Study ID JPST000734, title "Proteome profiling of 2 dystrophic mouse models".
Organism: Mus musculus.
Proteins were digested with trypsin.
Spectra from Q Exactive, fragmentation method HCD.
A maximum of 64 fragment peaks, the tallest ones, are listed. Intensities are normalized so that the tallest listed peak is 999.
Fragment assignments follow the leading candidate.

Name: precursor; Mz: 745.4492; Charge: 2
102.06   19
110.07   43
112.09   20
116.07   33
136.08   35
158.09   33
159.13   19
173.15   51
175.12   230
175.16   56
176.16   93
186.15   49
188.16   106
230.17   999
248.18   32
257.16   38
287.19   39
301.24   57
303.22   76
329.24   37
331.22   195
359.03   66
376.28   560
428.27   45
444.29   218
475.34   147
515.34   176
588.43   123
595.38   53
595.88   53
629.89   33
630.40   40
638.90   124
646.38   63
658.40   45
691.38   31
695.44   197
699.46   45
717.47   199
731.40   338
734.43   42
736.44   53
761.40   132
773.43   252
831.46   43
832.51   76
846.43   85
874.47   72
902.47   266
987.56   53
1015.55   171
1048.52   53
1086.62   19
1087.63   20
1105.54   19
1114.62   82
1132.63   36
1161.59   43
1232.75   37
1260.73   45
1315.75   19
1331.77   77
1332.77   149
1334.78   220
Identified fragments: 376.28: y1, 475.34: y2, 588.43: y3, 717.47: y4, 832.51: y5, 658.40: b3, 773.43: b4, 902.47: b5, 1015.55: b6, 1114.62: b7, 699.46: y4-H2O, 630.40: a3, 874.47: a5, 987.56: a6, 1086.62: a7, 736.44: precursor-H2O^2, 102.06: imm(E), 230.17: intact tag, 1087.63: a7 13C
Peptide call: (tmt)-LSK(succ)DELVK(tmt)
Confidence in the match: 90%
Other contenders: none
Formula: C61[13C]8H118N12[15N]2O21; Calculated mass: 1488.8805 Da; Bonds covered: 5 of 7; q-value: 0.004; Protein: Collagen alpha-1(VI) chain (Col6a1, Q04857); Position in protein: 644-651; Taxon: Mus musculus; Neutral mass: 1488.884 Da; Order not shown by the fragments: L1-K3